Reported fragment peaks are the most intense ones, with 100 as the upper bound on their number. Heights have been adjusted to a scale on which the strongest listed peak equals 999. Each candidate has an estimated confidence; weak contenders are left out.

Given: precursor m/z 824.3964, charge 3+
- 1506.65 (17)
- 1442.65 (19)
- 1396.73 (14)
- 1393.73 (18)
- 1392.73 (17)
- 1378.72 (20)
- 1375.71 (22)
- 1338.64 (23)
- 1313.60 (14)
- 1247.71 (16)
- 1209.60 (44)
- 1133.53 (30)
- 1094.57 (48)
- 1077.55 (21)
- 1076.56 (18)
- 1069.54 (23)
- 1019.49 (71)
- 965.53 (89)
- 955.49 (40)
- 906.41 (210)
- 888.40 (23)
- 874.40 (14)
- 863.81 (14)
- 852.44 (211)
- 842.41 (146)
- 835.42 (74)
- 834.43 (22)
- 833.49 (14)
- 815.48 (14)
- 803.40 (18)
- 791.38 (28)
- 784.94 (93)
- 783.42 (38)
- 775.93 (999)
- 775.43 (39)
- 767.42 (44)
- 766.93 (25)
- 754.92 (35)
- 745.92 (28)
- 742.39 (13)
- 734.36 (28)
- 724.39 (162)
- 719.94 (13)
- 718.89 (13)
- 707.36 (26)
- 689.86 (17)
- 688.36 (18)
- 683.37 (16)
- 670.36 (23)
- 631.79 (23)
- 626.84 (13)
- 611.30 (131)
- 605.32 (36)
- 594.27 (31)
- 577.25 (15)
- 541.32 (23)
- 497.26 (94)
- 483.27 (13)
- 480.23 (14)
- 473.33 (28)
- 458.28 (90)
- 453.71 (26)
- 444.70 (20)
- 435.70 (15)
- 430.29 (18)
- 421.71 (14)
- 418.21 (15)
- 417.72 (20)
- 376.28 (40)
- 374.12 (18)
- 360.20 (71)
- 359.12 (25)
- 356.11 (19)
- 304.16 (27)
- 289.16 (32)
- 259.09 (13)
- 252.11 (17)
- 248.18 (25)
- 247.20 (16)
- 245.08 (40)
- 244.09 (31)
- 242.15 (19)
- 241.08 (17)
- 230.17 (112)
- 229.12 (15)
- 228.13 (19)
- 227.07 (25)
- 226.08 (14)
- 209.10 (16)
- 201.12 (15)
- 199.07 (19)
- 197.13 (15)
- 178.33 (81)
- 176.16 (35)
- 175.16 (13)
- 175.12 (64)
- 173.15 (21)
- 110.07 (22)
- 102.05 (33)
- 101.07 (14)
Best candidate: (tmt)-K(succ)MEGDLNEMEIQLNHANR
Match probability: 90%
Competing matches: n/a
Cleavages seen: 10 of 17
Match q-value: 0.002
Neutral mass: 2470.167 Da
Order taken from the database: M2-M9
Labelled peaks:
* 101.07 = imm(Q)
* 102.05 = imm(E)
* 110.07 = imm(H)
* 175.12 = y1
* 230.17 = cleaved tag
* 289.16 = y2
* 360.20 = y3
* 418.21 = y7-NH3²⁺
* 430.29 = a1
* 458.28 = b1
* 480.23 = y4-NH3
* 483.27 = y8²⁺
* 497.26 = y4
* 594.27 = y5-NH3
* 611.30 = y5
* 707.36 = y6-NH3
* 724.39 = y6
* 835.42 = y7-NH3
* 852.44 = y7
* 965.53 = y8
* 1076.56 = y9-H2O
* 1077.55 = y9-NH3
* 1094.57 = y9

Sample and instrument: Biological source: Mus musculus. Experimental condition: strain: C57BL/6J; material: quadriceps muscle; extract: TiO2 phosphopeptide enrichment (acetyl-lysine flow-through); sex: male; mixed groups: young, aged, aged + Corylin, pooled reference. Protease: trypsin. Instrument: Orbitrap Fusion Lumos.